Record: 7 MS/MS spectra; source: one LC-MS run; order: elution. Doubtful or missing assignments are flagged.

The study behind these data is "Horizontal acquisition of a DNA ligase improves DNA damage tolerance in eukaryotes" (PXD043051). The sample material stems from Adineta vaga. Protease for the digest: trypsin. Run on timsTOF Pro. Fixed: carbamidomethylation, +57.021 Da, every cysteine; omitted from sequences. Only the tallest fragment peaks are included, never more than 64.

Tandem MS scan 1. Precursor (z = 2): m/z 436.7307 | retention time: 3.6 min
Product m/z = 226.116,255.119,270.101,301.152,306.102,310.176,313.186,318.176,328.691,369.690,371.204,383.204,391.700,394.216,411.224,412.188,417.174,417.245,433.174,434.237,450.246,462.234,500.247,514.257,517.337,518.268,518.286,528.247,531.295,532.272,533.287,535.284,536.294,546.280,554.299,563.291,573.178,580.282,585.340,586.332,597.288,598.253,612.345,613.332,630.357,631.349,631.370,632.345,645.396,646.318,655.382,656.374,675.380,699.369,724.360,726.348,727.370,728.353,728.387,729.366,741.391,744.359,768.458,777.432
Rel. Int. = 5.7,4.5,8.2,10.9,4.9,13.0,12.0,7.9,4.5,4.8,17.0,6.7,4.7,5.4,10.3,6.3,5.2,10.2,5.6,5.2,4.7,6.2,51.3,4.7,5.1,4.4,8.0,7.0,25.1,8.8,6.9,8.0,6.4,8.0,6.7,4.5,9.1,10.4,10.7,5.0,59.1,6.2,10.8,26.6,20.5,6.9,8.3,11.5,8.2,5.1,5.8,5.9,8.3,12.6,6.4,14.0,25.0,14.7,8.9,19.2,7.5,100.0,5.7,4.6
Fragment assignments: 744.359 [y6+], 597.288 [y5+], 726.348 [b6+], 310.176 [y2+], 411.224 [y3+], 535.284 [a5+], 462.234 [b4+], 434.237 [a4+], 563.291 [b5+]
Top hit: KFGETYK
Confidence in the match: tentative

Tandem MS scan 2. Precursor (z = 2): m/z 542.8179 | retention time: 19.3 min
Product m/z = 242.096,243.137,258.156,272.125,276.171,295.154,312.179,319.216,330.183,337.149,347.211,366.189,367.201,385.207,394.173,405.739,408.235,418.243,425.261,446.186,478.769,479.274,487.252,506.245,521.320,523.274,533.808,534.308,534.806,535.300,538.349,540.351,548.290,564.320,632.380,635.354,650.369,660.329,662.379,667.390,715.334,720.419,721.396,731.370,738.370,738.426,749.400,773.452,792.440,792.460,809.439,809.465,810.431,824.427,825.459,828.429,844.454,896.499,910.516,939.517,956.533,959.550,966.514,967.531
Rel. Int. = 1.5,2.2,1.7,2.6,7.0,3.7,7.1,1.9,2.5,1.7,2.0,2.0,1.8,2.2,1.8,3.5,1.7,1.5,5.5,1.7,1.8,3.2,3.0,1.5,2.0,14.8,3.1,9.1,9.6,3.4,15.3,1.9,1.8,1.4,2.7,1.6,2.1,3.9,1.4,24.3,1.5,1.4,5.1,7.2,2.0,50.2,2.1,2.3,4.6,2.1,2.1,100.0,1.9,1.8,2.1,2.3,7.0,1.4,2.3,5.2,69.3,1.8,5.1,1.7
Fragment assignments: 809.465 [y7+], 738.426 [y6+], 534.806 [p-NH3++ 13C], 534.308 [p-NH3++], 312.179 [y2+], 276.171 [b2+], 425.261 [y3+], 721.396 [y6-NH3+], 792.440 [y7-NH3+], 295.154 [y2-NH3+], 533.808 [p-H2O++], 330.183 [b3-NH3+], 773.452 [b7+], 910.516 [b8+], 385.207 [int AVDV], 347.211 [b3+], 319.216 [a3+], 408.235 [y3-NH3+], 720.419 [y6-H2O+]
Top hit: FKAVDVLHR
Confidence in the match: tentative

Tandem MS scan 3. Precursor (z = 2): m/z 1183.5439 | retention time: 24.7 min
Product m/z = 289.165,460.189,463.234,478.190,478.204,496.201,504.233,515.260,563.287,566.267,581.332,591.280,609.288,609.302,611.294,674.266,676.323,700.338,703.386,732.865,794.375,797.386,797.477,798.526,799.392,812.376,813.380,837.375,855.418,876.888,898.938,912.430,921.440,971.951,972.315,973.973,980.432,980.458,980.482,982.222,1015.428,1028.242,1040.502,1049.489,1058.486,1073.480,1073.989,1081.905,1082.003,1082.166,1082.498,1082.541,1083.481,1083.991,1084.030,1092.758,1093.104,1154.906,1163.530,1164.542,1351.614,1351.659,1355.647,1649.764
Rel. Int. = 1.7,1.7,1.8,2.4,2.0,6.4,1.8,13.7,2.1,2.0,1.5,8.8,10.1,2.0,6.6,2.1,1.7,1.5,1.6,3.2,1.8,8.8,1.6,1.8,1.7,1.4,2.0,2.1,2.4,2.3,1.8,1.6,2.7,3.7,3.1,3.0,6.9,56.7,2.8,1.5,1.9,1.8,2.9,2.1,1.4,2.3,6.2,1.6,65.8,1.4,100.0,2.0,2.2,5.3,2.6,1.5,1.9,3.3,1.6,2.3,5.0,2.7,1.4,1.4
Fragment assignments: no assignments
Top hit: no confident match

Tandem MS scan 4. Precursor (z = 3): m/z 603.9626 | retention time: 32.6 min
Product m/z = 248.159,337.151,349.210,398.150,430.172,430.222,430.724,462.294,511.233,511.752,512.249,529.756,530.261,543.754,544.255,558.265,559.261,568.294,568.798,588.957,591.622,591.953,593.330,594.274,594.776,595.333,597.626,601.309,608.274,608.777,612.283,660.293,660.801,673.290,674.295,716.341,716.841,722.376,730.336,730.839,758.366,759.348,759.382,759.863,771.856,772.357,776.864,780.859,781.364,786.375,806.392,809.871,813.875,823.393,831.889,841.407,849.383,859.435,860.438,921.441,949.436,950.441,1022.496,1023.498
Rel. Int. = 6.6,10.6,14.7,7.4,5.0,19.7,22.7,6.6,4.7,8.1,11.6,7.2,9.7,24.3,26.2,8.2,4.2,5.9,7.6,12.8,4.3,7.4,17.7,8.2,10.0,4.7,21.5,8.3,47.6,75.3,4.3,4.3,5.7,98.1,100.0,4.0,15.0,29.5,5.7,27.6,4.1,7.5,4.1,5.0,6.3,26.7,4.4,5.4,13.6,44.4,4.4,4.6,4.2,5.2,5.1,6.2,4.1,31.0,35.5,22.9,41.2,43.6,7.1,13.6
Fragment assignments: no assignments
Top hit: unknown
Several fragments fit a peptide of similar m/z: TREGNDLYHEMITTK, charge 3, m/z 603.29; its peaks: 248.159 [y2+], 349.210 [y3+], 462.294 [y4+], 558.265 [b5+], 593.330 [y5+], 673.290 [b6+], 722.376 [y6+], 786.375 [b7+], 859.435 [y7+], 949.436 [b8+], 1022.496 [y8+]

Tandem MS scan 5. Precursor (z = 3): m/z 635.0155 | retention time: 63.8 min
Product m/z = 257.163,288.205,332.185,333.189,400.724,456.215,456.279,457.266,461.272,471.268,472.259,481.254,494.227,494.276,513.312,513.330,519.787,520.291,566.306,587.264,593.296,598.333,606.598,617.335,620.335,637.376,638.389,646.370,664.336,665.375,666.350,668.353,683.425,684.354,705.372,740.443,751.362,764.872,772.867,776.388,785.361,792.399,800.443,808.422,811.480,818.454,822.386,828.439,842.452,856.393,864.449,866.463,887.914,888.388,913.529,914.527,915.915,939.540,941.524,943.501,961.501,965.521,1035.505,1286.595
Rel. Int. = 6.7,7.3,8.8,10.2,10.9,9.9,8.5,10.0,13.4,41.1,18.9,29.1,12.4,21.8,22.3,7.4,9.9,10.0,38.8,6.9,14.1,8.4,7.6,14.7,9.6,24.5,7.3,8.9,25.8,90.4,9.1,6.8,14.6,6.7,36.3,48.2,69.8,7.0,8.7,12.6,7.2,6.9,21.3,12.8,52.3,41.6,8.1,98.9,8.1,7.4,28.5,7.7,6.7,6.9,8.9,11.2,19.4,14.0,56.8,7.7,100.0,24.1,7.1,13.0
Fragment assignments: no assignments
Top hit: none found
Several fragments fit a peptide of similar m/z: LHTAAPNLFQAGGLPAGLR, charge 3, m/z 635.35; its peaks: 288.205 [y2+], 494.276 [b5+], 513.312 [y5+], 705.372 [b7+], 740.443 [y8+], 811.480 [y9+], 818.454 [b8+], 939.540 [y10+], 965.521 [b9+]

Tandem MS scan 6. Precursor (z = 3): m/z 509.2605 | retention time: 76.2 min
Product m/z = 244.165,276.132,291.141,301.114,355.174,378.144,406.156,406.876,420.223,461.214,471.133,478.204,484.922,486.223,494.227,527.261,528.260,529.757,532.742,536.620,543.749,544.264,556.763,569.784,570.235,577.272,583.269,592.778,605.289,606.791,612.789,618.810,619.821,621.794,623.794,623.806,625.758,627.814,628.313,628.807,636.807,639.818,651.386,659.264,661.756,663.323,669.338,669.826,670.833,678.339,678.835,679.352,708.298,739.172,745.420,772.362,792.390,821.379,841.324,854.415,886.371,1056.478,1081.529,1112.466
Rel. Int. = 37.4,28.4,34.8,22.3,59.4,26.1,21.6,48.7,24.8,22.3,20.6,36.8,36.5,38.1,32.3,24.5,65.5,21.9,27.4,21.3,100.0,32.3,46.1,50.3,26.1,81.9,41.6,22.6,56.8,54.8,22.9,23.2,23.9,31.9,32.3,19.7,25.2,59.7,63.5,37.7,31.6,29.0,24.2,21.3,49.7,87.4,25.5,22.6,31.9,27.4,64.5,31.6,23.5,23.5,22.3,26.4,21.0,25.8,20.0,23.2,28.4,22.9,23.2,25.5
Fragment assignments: no assignments
Top hit: not identified

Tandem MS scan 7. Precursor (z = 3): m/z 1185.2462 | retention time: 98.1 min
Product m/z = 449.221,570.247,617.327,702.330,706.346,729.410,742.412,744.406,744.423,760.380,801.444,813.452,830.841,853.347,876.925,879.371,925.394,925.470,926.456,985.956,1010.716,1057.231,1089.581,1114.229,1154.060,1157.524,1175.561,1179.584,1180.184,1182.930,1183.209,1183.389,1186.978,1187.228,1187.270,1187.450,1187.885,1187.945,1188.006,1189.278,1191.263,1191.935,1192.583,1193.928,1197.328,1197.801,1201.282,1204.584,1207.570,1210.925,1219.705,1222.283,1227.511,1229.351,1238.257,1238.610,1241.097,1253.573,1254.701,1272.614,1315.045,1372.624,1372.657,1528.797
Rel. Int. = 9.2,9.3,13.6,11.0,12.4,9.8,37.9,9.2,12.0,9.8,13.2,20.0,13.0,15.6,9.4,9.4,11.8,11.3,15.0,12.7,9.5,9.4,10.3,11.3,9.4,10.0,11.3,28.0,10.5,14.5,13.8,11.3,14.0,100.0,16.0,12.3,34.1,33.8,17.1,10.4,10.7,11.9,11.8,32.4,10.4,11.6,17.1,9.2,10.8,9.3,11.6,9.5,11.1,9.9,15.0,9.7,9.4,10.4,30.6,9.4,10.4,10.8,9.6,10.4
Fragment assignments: no assignments
Top hit: no confident match